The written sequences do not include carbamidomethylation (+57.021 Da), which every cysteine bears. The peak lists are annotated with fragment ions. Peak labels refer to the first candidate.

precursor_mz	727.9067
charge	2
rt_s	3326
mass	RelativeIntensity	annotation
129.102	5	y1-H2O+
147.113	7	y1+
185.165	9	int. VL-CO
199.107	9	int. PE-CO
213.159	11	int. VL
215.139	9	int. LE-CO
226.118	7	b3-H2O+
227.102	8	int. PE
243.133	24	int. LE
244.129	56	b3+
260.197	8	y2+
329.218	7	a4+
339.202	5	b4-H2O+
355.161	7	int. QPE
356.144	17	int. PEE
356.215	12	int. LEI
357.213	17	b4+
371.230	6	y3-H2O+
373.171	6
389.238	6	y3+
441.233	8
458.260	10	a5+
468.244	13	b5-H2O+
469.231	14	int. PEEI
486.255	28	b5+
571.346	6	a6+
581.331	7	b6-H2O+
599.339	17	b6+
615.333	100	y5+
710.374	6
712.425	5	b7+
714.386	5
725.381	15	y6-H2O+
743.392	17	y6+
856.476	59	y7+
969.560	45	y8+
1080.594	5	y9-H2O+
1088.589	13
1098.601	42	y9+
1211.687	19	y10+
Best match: SGVLEILQPEEIK, confident, 99%
Modifications: none
Elemental formula: C65H111N15O22
Precursor mass error: -2.7 ppm
Matched intensity: 94%
Bond coverage: 9 of 12
Taxon: Homo sapiens
Observed mass: 1453.799 Da

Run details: Source organism: Homo sapiens. The fragments were produced by HCD.